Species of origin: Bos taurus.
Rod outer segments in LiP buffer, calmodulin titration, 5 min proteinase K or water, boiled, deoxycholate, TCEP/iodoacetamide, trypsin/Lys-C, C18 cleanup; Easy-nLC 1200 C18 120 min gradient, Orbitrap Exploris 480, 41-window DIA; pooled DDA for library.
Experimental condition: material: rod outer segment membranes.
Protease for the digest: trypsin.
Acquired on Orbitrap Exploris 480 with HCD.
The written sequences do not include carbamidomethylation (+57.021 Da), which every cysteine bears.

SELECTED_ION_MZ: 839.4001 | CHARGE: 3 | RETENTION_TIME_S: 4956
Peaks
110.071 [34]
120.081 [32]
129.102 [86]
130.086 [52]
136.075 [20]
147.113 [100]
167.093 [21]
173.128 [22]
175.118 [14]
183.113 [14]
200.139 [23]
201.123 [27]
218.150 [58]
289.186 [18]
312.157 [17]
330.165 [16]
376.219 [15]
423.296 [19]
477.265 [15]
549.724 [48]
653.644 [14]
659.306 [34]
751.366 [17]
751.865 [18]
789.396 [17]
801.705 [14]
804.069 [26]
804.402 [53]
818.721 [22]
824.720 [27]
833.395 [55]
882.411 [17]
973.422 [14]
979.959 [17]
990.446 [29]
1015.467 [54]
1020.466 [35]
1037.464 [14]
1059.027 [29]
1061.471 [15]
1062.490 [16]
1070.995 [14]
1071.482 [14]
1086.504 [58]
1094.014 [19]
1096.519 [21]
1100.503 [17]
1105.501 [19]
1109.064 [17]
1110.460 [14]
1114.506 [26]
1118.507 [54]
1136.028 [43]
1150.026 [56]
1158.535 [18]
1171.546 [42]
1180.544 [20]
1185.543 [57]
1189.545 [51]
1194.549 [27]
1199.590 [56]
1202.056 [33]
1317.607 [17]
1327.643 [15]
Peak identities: y1 at 147.113, y2 at 218.150, y3 at 289.186, y4 at 376.219, y5 at 477.265, y9 at 990.446, y11 at 1118.507, y12 at 1189.545, y13 at 1317.607, y13++ at 659.306, y15++ at 751.366, y19++ at 979.959, y21++ at 1094.014, y22++ at 1158.535, y23++ at 1202.056, y23+++ at 801.705, b2 at 201.123, b3 at 330.165, b9 at 1015.467, b10 at 1086.504, b11 at 1199.590, b12 at 1327.643, b19++ at 1020.466, b20++ at 1070.995, b21++ at 1114.506, b22++ at 1150.026, b23++ at 1185.543, y1-H2O at 129.102, y1-NH3 at 130.086, y2-H2O at 200.139, y9-NH3 at 973.422, y11-H2O at 1100.503, b2-H2O at 183.113, b3-H2O at 312.157, b21-H2O++ at 1105.501, a2 at 173.128, precursor-H2O+++ at 833.395, immonium F at 120.081, y15++ isotope at 751.865
Proposed peptides:
1. LSELDDRADALQAGASQFETSAAK + a sodium ion in place of a proton (+21.982 Da) (site open): 90%
Observed mass: 2515.178 Da